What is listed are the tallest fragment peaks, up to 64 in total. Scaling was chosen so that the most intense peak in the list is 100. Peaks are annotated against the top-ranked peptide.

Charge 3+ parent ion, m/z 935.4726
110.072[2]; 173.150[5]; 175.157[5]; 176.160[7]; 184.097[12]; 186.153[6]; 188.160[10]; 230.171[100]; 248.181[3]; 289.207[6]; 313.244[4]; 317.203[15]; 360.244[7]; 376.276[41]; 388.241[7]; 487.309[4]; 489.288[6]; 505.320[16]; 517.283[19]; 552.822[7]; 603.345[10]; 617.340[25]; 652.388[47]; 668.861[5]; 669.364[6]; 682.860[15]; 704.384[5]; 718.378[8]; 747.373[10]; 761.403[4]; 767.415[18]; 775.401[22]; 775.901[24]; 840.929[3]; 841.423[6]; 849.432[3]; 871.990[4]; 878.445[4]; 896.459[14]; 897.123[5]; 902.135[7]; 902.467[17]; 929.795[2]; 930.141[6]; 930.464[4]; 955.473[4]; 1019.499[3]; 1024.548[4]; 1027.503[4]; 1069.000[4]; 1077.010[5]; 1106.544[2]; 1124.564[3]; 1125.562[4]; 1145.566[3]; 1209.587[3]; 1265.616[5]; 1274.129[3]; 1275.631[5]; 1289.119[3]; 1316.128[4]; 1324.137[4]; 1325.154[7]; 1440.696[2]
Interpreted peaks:
376.28,y1
505.32,y2
652.39,y3
767.42,y4
896.46,y5
1124.56,y6
1440.70,y9
317.20,b1
388.24,b2
517.28,b3
747.37,b5
552.82,b6(2+)
617.34,b7(2+)
682.86,b8(2+)
718.38,b9(2+)
775.40,b10(2+)
840.93,b11(2+)
1019.50,b13(2+)
1077.01,b14(2+)
487.31,y2-18
878.45,y5-18
289.21,a1
360.24,a2
489.29,a3
929.80,p-17(3+)
230.17,whole tag
775.90,b10(2+) iso1
1125.56,y6 iso1
Sequence: [+229.1629]-SAETEK[+229.1629]EMANMK[+100.0160]EDFEK[+229.1629]
Confidence: probable
Molecular formula: C111[13C]12H197N24[15N]3O42S2 | Calculated monoisotopic mass: 2803.3864 Da | Mass error: +3.4 ppm | Explained intensity: 70% | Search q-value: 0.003 | From protein: Myosin-4 (Myh4, Q5SX39) | Position in protein: 846-862 | Residues the ladder does not order: T4-E5

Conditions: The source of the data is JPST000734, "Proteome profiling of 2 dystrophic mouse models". The sample was taken from Mus musculus. Conditions of this sample: strain: C57BL/6 background; material: tibialis anterior muscle; health: mixed: healthy and Duchenne muscular dystrophy models; time: 80 weeks of age; multiplexed genotypes: wild type, mdx, mdx52 (3 mice each); fraction: IEF fraction 27. Proteolytic enzyme: trypsin. Measured on Q Exactive (HCD).